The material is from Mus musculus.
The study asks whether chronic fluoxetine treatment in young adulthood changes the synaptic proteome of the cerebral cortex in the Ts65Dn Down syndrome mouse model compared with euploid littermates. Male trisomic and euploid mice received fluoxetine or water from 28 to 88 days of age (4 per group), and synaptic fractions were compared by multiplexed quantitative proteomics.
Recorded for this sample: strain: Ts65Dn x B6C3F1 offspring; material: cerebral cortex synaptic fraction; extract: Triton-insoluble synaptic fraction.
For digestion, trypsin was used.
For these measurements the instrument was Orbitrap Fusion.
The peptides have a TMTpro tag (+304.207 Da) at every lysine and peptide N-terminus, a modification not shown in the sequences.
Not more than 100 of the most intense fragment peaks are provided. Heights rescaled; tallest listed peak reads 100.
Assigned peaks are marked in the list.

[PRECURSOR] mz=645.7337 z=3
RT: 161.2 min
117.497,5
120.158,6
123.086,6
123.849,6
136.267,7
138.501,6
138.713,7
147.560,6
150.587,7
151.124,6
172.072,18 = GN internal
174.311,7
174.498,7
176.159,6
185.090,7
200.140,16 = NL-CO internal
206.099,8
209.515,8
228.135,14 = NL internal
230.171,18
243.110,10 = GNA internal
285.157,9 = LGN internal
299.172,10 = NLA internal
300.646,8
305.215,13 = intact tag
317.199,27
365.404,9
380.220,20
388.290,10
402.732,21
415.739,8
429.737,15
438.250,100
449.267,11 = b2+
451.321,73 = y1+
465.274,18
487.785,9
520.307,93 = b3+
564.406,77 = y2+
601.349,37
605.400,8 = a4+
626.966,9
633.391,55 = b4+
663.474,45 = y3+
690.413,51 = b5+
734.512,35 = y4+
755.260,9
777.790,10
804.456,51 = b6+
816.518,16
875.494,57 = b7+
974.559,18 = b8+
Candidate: GSALGNAVNLAVLK, probability 0.99
Modified residues: only the fixed ones; Formula: C74[13C]14H153N19[15N]4O24; Calculated monoisotopic mass: 1934.1810 Da; Mass error: -0.9 ppm; Explained intensity: 60%; Protein match: Glutamate receptor (Gria3, C9K0Y5); Neutral mass: 1934.179 Da